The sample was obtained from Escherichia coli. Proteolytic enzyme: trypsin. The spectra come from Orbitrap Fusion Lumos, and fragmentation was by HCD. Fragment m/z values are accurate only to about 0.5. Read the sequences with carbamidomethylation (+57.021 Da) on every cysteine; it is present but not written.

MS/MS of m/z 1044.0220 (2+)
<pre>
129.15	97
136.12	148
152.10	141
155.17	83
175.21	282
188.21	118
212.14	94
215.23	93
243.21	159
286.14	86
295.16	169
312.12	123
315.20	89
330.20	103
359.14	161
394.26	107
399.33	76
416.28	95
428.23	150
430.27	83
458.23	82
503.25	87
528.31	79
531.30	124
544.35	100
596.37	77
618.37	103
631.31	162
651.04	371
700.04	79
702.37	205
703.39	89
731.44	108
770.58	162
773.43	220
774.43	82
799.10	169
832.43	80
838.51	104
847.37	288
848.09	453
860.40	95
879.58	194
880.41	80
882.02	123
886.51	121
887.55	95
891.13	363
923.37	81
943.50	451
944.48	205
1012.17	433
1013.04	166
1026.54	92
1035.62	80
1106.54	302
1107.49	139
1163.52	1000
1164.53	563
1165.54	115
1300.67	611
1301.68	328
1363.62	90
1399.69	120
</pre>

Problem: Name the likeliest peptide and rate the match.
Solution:
  LESPGGM(ox)VHGYGLAASQLQR: very strong, 99%

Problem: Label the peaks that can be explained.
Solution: immonium Y = 136.12, y1 = 175.21, a2 = 215.23, b2 = 243.21, y2-NH3 = 286.14, b3-H2O = 312.12, b3 = 330.20, y3 = 416.28, y4 = 544.35, y5 = 631.31, y12^2+ = 651.04, y6 = 702.37, y6 M+1 = 703.39, y7 = 773.43, y7 M+1 = 774.43, y17^2+ = 879.58, y8 = 886.51, y9 = 943.50, y9 M+1 = 944.48, y10 = 1106.54, y10 M+1 = 1107.49, y11 = 1163.52, y11 M+1 = 1164.53, y12 = 1300.67, y12 M+1 = 1301.68, y13 = 1399.69

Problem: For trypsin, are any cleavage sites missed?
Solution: No site was missed.